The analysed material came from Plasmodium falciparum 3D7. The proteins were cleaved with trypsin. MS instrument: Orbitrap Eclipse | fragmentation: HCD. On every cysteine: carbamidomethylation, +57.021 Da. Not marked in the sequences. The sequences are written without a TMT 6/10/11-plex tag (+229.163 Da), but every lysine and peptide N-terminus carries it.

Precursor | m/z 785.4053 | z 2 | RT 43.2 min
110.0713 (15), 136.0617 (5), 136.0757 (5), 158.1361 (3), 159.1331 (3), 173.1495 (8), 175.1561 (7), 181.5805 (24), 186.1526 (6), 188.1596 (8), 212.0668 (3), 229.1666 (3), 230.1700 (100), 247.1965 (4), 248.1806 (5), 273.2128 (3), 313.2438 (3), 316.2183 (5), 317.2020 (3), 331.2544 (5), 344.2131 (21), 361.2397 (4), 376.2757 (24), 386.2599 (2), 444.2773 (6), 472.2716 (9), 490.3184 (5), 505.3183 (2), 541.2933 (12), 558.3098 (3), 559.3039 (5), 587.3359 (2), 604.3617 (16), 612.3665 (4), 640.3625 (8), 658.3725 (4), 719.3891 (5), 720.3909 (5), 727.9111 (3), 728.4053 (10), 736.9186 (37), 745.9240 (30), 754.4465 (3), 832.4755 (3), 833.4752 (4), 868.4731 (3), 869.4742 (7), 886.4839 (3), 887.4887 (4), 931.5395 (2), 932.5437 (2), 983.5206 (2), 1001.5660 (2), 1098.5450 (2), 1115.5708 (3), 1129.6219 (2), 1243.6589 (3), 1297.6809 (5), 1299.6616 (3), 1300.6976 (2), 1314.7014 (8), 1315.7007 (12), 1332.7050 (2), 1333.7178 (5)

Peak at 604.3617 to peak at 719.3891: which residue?
Delta = 115.0274; match: aspartate (D) (residue mass 115.0269).

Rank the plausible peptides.
NQS(+79.97)VIDNNK
Reliability: 0.99
Next best: none found

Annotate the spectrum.
* 376.28 = y1+
* 490.32 = y2+
* 604.36 = y3+
* 719.39 = y4+
* 832.48 = y5+
* 931.54 = y6+
* 1098.55 = y7+
* 344.21 = b1+
* 472.27 = b2+
* 587.34 = y3-NH3+
* 541.29 = b3-H3PO4+
* 640.36 = b4-H3PO4+
* 868.47 = b6-H3PO4+
* 316.22 = a1+
* 444.28 = a2+
* 230.17 = intact tag
* 932.54 = y6+ isotope

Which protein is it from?
Ran-binding protein, putative (PF3D7_1353400, Q8IDG6), residues 45 to 53.

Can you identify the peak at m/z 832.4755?
m/z 832.4755 corresponds to y5+, i.e. the last 5 residues (IDNNK), charge 1+.

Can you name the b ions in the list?
b1 and b2.

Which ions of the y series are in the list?
y1, y2, y3, y4, y5, y6 and y7.